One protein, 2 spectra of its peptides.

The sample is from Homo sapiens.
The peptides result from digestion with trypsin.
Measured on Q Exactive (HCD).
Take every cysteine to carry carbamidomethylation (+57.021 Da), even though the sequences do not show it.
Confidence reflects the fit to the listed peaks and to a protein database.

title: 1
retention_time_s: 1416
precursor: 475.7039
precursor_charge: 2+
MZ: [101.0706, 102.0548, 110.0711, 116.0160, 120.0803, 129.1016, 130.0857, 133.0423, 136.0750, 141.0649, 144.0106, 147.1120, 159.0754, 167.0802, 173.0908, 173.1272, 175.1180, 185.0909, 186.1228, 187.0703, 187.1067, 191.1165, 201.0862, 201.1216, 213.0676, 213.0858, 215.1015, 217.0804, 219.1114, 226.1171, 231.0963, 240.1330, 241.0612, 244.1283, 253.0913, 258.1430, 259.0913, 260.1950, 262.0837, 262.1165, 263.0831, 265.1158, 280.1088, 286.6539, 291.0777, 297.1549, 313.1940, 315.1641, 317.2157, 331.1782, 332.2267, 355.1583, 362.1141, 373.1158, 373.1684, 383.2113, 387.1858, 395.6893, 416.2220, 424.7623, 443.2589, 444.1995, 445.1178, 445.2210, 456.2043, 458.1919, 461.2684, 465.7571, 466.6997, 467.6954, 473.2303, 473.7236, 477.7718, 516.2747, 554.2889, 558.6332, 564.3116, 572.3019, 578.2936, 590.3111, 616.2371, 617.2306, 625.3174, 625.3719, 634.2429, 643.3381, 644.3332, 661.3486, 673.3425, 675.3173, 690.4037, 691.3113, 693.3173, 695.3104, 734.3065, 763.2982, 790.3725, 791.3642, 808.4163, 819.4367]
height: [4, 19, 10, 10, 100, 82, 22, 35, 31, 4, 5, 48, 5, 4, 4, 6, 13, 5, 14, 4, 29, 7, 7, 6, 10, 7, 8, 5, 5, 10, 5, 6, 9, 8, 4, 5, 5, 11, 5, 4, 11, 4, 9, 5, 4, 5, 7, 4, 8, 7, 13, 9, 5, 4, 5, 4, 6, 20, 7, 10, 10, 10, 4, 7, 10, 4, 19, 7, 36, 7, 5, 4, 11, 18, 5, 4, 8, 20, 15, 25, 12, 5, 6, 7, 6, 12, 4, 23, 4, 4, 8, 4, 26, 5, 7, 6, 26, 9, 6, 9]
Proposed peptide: CPDTCGIK
Confidence: 99%
Marked peaks: y1-H2O 129.10 | y1-NH3 130.09 | a1 133.04 | y1 147.11 | y2 260.20 | y3 317.22 | b3 373.12 | y7++ 395.69 | prec-H2O++ 466.70 | y5 578.29 | y6 693.32 | y7 790.37

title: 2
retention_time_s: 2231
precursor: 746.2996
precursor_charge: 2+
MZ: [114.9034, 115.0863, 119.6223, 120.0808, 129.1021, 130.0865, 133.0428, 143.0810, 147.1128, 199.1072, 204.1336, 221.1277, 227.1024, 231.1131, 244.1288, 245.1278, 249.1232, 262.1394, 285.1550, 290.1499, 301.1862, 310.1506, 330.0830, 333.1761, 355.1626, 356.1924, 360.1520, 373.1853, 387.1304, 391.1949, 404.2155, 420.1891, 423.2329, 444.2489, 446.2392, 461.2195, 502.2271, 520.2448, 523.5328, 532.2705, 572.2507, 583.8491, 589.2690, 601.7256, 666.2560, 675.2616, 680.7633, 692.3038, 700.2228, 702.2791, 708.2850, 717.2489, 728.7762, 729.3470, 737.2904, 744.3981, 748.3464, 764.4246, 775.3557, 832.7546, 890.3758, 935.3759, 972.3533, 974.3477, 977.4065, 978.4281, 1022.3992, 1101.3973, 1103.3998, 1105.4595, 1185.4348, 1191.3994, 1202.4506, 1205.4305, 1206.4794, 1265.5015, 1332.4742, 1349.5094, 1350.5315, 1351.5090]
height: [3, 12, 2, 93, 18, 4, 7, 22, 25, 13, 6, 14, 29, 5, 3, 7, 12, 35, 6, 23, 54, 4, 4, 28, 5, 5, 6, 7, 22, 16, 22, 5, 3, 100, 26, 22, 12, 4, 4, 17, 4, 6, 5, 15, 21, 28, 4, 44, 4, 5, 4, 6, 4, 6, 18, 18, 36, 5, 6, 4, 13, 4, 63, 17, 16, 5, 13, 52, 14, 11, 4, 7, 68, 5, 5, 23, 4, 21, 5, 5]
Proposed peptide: PECQSDWQCPGK
Confidence: 99%
Marked peaks: y1-H2O 129.10 | y1-NH3 130.09 | C(cam) immonium 133.04 | y1 147.11 | a2 199.11 | y2 204.13 | b2 227.10 | y3 301.19 | b3 387.13 | y4 461.22 | y5-NH3 572.25 | y5 589.27 | b6-NH3 700.22 | b6 717.25 | prec-H2O++ 737.29 | y6 775.36 | y7 890.38 | y8 977.41 | y9 1105.46 | b9 1191.40 | y10 1265.50

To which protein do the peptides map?
Antileukoproteinase (SLPI, P03973).

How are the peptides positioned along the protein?
PECQSDWQCPGK (49-60), CPDTCGIK (64-71).

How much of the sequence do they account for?
Together they cover 20 out of 132 residues (15%).